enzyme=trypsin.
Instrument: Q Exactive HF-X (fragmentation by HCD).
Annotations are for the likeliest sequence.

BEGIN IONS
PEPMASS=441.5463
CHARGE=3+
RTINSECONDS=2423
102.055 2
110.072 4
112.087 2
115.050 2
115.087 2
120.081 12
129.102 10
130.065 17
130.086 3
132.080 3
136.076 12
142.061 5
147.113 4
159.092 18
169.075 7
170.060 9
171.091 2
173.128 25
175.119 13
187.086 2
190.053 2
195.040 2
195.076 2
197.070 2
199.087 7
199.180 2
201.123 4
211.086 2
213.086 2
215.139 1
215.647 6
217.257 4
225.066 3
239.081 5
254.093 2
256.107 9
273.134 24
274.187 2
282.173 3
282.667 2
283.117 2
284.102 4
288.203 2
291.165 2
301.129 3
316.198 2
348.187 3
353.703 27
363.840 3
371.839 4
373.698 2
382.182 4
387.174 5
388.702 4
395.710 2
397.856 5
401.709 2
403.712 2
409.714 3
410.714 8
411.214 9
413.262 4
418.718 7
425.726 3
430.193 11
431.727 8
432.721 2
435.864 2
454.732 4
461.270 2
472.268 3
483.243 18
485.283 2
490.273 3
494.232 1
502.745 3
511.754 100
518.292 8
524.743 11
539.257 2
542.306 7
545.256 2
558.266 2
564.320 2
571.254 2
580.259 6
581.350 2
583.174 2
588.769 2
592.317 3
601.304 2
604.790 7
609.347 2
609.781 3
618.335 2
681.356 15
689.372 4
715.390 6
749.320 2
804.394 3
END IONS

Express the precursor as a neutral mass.
1321.617 Da, found by subtracting 1.00728 from the m/z and multiplying the difference by 3.

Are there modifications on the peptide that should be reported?
Nope.

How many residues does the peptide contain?
It has 11 residues.

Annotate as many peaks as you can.
y9++ 511.75 | y5++ 353.70 | a2 273.13 | y8++ 483.24 | immonium W 159.09 | y1 175.12 | immonium F 120.08 | y6++ 411.21 | y10++ 604.79 | y4-NH3 542.31 | y3++ 215.65 | y3-NH3 413.26 | b2-NH3 284.10 | y5-NH3 689.37 | y7++ 454.73 | y9-H2O++ 502.75 | b2 301.13 | y6-NH3 804.39 | y2 274.19 | immonium R-NH3 112.09 | immonium E 102.06 | b2-H2O 283.12 | int. GG 115.05

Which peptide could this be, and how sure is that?
NWGGSDFERVR (99%)
Apparently also in the isolation window: SLYGLGGSK [z=2] - y1 147.11 | b2 201.12 | y3 291.17 | y4 348.19 | y5 461.27 | y6 518.29 | y7 681.36